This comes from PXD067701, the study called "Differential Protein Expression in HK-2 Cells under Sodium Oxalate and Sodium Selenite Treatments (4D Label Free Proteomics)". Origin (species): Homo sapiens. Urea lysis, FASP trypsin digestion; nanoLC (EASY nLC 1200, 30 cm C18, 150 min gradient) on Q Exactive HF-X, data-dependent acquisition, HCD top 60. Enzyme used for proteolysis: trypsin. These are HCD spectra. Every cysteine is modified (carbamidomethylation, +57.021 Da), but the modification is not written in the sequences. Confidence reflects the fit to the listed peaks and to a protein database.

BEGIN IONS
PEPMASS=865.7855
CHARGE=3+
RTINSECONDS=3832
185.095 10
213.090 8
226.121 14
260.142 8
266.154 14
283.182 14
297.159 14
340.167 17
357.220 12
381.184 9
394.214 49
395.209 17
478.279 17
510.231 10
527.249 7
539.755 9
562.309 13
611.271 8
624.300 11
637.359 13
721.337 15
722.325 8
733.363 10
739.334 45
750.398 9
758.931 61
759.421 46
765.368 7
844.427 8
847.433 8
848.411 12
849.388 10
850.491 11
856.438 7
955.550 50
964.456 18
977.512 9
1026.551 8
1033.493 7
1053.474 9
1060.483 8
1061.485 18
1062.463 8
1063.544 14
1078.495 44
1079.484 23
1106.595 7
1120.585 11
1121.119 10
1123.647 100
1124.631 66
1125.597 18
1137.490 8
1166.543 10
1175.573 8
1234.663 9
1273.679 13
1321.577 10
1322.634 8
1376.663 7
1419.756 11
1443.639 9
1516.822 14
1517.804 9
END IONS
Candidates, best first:
- DPPAETQPQNPPAQPAPNAWQVIK picked at isotope +1: fairly high
Chemical formula: C116H176N32O36 | Monoisotopic mass: 2593.2925 Da | Backbone bonds with an ion: 10 of 23 | Neutral mass: 2594.335 Da (M+1 peak) | Order not shown by the fragments: D1-P2, P3-A4, P8-Q9, P12-Q14, P15-A16, P17-K24
Peak assignments:
955.550: y8+
478.279: y8++
1123.647: y10+
562.309: y10++
1419.756: y13+
1516.822: y14+
758.931: y14++
213.090: b2+
381.184: b4+
510.231: b5+
611.271: b6+
739.334: b7+
964.456: b9+
1078.495: b10+
1106.595: y10-NH3+
1234.663: y11-NH3+
750.398: y14-NH3++
721.337: b7-H2O+
1060.483: b10-H2O+
1061.485: b10-NH3+
185.095: a2+
226.121: internal QP
266.154: internal PPA
297.159: internal PAQ
340.167: internal PQN
394.214: internal PPAQ